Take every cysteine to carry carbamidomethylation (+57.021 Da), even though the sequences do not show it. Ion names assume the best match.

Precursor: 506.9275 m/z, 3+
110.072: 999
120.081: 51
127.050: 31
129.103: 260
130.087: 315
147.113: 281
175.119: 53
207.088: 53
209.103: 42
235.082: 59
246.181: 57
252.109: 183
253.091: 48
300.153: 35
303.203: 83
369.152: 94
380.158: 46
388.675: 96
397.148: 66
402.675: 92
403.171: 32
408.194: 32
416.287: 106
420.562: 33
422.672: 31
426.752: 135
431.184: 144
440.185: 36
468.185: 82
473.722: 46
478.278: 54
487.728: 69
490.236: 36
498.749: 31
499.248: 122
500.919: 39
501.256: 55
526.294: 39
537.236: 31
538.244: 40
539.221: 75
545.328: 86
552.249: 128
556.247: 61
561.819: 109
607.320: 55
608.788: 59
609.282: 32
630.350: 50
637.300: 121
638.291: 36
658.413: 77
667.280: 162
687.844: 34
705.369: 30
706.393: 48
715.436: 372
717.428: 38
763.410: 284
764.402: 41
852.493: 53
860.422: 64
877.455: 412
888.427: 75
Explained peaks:
- 147.113: y1
- 246.181: y2
- 303.203: y3
- 416.287: y4
- 545.328: y5
- 658.413: y6
- 715.436: y7
- 852.493: y8
- 426.752: y8^2+
- 526.294: y10^2+
- 561.819: y11^2+
- 630.350: y12^2+
- 397.148: b4
- 468.185: b5
- 539.221: b6
- 667.280: b7
- 402.675: b8^2+
- 431.184: b9^2+
- 487.728: b10^2+
- 552.249: b11^2+
- 608.788: b12^2+
- 637.300: b13^2+
- 129.103: y1-H2O
- 130.087: y1-NH3
- 127.050: b2-H2O
- 422.672: b9-NH3^2+
- 369.152: a4
- 500.919: precursor-H2O^3+
- 501.256: precursor-NH3^3+
- 209.103: int. HA
- 253.091: int. DH
- 300.153: int. GIE
- 110.072: H immonium
Best hit: GSDHAAQHGIELGVK - confident
Precursor mass error: +1.3 ppm; Explained intensity: 66%; Cleavages seen: 12 of 14; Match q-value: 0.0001; Stretches of unproven order: G1-D3
Further peaks fit a co-eluting peptide: HNGVEFGVR/2 at m/z 507.76, with y1 175.119, b2 252.109, y4 478.278, y5 607.320, y6 706.393, y7 763.410, y8 877.455

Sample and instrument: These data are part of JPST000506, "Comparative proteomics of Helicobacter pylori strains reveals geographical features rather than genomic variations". Experimental condition: organism: Helicobacter pylori. Proteins were subjected to digestion with trypsin.